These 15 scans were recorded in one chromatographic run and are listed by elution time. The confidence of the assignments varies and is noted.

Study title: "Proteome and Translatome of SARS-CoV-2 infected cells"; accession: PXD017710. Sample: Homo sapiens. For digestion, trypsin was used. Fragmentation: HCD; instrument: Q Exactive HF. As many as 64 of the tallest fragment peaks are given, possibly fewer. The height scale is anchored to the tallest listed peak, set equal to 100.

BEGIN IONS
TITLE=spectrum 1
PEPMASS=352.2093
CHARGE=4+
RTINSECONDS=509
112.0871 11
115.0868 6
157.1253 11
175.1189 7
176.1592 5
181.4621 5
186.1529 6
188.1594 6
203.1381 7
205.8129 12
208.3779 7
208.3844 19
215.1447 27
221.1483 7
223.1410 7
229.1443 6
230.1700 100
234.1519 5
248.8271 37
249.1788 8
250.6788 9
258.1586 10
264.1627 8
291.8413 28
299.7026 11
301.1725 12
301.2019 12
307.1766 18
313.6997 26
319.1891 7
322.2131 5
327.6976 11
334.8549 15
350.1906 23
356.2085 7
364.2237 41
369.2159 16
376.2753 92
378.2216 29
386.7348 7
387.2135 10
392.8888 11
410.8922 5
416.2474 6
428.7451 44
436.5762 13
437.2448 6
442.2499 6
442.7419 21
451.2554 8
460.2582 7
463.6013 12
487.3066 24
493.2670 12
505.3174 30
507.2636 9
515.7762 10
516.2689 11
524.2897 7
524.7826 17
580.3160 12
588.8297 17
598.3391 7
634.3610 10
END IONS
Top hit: [TMT6plex]-RRETEEK[TMT6plex]
Confidence: weak
Other contenders: none close
Precursor neutral mass: 1404.808 Da
Fragment assignments:
* 230.17 = whole tag
* 376.28 = y(1)
* 505.32 = y(2)
* 378.22 = b(4)-17^2
* 487.31 = y(2)-18
* 442.74 = b(5)-17^2
* 301.17 = b(5)^3
* 327.70 = b(3)-17^2
* 112.09 = imm. R-17
* 634.36 = y(3)
* 258.16 = b(4)^3
* 515.78 = b(6)^2
* 507.26 = b(6)-17^2
* 451.26 = b(5)^2
* 386.73 = b(4)^2
* 442.25 = b(5)-18^2
* 181.46 = b(2)^3

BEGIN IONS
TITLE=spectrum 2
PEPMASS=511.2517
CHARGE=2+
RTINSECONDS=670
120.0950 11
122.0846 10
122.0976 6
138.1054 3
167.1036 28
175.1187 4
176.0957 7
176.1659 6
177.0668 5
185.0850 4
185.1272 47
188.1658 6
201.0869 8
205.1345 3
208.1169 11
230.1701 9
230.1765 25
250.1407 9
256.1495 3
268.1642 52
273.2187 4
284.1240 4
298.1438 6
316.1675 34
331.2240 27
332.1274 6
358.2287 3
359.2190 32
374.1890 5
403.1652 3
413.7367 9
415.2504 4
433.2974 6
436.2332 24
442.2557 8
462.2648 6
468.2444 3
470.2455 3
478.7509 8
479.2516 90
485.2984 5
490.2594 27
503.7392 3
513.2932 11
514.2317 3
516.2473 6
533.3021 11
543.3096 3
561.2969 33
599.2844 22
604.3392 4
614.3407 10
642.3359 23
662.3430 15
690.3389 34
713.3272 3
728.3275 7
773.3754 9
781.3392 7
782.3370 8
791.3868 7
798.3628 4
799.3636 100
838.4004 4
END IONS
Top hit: no confident match
Precursor neutral mass: 1020.489 Da

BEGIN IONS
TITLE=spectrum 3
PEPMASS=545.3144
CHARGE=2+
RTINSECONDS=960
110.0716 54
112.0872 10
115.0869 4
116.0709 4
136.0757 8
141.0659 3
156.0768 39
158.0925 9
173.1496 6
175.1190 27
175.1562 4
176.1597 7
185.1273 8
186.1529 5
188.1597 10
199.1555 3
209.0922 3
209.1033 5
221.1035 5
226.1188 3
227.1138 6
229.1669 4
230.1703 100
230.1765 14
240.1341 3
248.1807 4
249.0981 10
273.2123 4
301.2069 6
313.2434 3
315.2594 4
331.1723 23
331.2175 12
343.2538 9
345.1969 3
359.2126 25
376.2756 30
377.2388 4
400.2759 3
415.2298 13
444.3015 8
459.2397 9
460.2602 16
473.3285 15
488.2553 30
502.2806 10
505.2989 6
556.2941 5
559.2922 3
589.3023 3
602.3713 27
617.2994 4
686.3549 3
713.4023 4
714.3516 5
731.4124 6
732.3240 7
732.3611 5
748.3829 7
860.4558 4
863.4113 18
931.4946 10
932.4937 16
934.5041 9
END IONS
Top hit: [TMT6plex]-EETAVRR
Confidence: weak
Other contenders: none close
Precursor neutral mass: 1088.614 Da
Fragment assignments:
* 230.17 = whole tag
* 488.26 = b(2)
* 175.12 = y(1)
* 602.37 = y(5)
* 359.21 = b(1)
* 460.26 = a(2)
* 331.22 = y(2)
* 112.09 = imm. R-17
* 158.09 = y(1)-17
* 731.41 = y(6)
* 713.40 = y(6)-18
* 589.30 = b(3)

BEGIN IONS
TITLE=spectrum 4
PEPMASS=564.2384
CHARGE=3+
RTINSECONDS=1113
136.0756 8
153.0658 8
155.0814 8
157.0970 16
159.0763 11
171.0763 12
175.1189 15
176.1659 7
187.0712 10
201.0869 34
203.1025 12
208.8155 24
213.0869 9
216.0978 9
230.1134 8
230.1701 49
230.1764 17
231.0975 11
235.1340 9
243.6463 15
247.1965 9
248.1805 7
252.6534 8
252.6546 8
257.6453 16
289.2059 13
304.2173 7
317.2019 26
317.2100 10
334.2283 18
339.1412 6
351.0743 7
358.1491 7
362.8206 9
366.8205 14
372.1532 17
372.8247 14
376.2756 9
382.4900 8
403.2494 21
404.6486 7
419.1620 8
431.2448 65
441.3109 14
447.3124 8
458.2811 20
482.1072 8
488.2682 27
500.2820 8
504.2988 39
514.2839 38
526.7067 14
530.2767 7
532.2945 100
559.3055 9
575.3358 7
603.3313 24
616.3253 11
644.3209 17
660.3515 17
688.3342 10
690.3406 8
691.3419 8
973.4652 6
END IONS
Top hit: unknown
Precursor neutral mass: 1689.693 Da

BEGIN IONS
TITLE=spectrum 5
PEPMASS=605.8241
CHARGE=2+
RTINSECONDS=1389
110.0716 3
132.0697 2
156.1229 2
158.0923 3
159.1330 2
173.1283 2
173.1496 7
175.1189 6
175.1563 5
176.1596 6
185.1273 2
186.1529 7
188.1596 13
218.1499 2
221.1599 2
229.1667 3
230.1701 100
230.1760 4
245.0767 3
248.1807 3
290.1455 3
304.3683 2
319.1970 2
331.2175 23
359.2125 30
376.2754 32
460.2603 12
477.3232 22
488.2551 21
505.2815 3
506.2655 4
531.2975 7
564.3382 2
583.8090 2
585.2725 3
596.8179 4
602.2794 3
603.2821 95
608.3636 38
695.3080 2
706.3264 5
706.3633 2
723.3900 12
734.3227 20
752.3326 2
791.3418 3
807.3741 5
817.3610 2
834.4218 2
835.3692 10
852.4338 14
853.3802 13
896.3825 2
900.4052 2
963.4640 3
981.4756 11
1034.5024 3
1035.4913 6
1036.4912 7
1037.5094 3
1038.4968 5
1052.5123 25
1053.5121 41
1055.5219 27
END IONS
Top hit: no peptide assigned
Precursor neutral mass: 1209.634 Da

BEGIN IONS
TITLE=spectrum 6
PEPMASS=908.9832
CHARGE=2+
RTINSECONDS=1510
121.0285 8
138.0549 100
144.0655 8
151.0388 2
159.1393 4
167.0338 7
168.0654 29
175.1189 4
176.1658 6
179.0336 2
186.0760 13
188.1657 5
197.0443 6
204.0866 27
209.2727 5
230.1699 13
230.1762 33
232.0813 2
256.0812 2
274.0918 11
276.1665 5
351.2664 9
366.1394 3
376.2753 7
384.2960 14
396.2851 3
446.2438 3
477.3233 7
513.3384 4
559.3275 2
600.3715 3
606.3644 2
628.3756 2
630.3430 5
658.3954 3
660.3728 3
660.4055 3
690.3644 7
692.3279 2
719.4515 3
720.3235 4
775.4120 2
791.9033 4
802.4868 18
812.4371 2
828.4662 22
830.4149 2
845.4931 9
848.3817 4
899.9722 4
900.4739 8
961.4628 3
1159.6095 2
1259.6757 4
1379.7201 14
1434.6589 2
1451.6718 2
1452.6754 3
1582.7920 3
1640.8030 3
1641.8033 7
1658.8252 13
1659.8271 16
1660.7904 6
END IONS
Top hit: unidentified
Precursor neutral mass: 1815.952 Da

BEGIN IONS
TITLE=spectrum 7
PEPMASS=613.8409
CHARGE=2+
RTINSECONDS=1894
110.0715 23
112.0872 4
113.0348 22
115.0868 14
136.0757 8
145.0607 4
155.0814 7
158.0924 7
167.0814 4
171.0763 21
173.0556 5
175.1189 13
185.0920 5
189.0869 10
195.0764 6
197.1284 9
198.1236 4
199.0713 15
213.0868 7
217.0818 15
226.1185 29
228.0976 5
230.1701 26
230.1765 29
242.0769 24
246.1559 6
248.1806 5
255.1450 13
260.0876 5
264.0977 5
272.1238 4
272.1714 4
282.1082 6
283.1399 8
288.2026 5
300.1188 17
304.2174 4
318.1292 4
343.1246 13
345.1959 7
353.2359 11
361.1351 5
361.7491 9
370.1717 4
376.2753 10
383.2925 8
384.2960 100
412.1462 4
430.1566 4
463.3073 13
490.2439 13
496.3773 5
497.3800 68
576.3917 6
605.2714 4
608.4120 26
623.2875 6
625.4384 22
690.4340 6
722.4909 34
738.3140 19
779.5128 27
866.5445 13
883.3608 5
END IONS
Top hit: not identified
Precursor neutral mass: 1225.667 Da
Several fragments fit a peptide of similar m/z: [TMT6plex]-DYDDMSPR (2+, m/z 614.28): y(1) 175.12, y(2) 272.17, y(4) 490.24, y(5) 605.27, b(3) 623.29, b(4) 738.31, y(7) 883.36

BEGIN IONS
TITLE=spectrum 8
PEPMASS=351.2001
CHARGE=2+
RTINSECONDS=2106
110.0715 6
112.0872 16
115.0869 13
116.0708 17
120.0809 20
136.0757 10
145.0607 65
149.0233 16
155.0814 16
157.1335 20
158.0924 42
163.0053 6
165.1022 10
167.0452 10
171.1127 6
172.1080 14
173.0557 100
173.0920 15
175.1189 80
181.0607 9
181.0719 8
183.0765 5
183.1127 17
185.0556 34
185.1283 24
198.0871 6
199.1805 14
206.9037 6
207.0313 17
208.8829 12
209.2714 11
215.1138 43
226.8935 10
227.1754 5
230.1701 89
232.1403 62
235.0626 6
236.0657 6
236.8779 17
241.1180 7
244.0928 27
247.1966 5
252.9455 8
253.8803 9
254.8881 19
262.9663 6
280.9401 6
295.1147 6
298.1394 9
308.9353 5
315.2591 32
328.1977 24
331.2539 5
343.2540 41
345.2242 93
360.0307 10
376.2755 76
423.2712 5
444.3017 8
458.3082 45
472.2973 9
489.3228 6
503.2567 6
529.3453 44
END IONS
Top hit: not identified
Precursor neutral mass: 700.386 Da

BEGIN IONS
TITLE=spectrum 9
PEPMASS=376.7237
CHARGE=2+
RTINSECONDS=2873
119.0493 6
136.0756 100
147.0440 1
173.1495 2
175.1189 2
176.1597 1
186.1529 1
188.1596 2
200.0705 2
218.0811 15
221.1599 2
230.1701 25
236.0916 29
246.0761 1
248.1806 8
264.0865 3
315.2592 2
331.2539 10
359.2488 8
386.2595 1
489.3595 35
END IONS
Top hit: unidentified
Precursor neutral mass: 751.433 Da

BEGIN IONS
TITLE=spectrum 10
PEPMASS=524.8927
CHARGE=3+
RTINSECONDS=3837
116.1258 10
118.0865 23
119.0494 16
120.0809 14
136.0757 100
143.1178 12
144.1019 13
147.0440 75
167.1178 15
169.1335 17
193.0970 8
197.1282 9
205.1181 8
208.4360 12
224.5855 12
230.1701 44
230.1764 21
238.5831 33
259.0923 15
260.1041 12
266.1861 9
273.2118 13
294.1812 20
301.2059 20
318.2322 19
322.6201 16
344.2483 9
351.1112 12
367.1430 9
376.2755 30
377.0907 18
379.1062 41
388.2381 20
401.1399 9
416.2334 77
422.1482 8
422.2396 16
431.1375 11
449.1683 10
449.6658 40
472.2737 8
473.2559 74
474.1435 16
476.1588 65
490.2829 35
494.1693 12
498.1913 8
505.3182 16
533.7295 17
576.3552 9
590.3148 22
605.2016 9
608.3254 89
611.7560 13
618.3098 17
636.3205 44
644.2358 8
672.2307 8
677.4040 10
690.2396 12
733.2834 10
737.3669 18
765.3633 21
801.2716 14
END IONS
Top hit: none found
Precursor neutral mass: 1571.656 Da

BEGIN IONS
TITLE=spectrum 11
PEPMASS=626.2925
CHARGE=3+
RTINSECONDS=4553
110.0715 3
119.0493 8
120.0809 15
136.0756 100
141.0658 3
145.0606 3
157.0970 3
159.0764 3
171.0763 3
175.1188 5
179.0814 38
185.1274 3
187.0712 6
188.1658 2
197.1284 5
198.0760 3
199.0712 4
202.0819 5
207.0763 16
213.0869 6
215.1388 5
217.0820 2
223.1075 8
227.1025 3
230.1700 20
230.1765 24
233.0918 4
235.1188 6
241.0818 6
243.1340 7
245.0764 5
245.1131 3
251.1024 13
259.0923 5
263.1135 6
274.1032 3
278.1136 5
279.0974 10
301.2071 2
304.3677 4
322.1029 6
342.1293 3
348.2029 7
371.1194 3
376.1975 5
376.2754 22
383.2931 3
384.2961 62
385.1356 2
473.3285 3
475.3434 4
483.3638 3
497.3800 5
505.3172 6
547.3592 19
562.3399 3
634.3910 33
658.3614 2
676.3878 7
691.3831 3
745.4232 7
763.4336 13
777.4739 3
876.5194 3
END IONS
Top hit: unknown
Precursor neutral mass: 1875.856 Da

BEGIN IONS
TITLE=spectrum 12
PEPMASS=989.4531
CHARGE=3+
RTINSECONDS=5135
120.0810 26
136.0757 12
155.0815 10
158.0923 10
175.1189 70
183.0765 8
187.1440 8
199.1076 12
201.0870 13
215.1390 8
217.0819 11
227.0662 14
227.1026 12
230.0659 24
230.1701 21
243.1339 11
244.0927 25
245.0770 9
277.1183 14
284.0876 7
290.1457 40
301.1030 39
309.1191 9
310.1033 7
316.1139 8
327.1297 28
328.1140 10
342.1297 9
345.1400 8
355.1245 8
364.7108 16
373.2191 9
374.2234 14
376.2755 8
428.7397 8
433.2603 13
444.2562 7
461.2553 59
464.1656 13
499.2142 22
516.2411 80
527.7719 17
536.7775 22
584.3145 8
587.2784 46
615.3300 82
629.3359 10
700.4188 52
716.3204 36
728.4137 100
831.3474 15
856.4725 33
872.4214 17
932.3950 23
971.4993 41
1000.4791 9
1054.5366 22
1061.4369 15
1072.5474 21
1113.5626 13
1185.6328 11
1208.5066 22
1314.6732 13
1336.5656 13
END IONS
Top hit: no confident match
Precursor neutral mass: 2965.337 Da

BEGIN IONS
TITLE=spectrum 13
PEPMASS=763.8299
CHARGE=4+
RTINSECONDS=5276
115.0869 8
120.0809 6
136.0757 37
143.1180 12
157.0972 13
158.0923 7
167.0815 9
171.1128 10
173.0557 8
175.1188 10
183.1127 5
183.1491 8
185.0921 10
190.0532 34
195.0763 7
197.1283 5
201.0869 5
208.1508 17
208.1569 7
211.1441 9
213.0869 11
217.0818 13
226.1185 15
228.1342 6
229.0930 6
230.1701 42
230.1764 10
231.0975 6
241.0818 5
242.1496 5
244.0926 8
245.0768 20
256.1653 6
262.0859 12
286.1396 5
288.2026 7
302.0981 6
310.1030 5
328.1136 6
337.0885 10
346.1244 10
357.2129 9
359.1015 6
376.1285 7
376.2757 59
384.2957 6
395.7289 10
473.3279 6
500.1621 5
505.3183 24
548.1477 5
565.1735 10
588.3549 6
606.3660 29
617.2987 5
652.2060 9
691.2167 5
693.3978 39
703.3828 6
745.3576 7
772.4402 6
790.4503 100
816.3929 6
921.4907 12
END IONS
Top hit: [Acetyl]-M[Oxidation]M[Oxidation]NNSGYSDAGLGLGDETDEMPSTEK[TMT6plex]
Confidence: strong
Other contenders: none close
Formula: C120[13C]4H195N30[15N]O52S3 | Error: +2.3 ppm | Protein match: Filamin-C (FLNC, Q14315) | Precursor neutral mass: 3051.290 Da
Fragment assignments:
* 790.45 = y(5)
* 376.28 = y(1)
* 230.17 = whole tag
* 693.40 = y(4)
* 136.08 = imm. Y
* 190.05 = b(1)
* 606.37 = y(3)
* 505.32 = y(2)
* 245.08 = DE internal
* 157.10 = PS-28 internal
* 217.08 = TD internal
* 921.49 = y(6)
* 262.09 = M[Oxidation]N internal
* 143.12 = GL-28 internal
* 213.09 = ET-18 internal
* 395.73 = y(5)^2
* 337.09 = b(2)
* 565.17 = b(4)
* 185.09 = PS internal
* 171.11 = GL internal
* 346.12 = DET internal
* 167.08 = PS-18 internal
* 652.21 = b(5)
* 244.09 = DAG internal
* 173.06 = GD internal
* 376.13 = M[Oxidation]NN internal
* 229.09 = NN internal
* 231.10 = ET internal
* 328.11 = DET-18 internal
* 772.44 = y(5)-18
* 228.13 = GLG internal
* 588.35 = y(3)-18
* 302.10 = GDE internal
* 548.15 = b(4)-17
* 691.22 = b(6)-18
* 242.15 = AGL internal
* 286.14 = LGD internal

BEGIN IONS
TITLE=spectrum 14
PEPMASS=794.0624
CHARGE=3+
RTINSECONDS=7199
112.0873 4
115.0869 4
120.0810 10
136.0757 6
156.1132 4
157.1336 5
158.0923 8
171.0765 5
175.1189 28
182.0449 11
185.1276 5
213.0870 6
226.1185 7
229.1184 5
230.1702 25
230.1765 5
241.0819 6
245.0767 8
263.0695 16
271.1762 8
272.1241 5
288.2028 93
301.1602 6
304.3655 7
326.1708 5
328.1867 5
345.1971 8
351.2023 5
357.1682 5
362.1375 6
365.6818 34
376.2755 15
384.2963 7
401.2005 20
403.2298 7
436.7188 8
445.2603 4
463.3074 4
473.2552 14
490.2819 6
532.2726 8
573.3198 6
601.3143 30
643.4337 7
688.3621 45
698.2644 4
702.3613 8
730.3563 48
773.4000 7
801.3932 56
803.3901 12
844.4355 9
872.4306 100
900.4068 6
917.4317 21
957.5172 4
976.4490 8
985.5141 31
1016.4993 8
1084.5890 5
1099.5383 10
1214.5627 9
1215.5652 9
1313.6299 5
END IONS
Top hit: no confident match
Precursor neutral mass: 2379.165 Da

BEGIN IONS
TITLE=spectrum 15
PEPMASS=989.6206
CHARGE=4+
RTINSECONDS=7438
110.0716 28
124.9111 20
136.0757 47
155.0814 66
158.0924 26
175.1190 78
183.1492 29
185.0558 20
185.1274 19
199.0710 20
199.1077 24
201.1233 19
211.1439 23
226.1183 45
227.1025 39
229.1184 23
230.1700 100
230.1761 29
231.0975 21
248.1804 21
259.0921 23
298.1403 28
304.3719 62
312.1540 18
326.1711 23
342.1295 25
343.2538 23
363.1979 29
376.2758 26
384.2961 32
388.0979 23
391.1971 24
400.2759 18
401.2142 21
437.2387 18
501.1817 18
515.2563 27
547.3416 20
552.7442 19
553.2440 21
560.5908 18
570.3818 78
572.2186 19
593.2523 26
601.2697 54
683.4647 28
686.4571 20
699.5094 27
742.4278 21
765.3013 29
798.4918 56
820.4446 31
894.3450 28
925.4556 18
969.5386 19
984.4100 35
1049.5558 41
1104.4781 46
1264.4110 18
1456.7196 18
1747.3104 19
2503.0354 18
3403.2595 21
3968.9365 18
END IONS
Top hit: no confident match
Precursor neutral mass: 3954.453 Da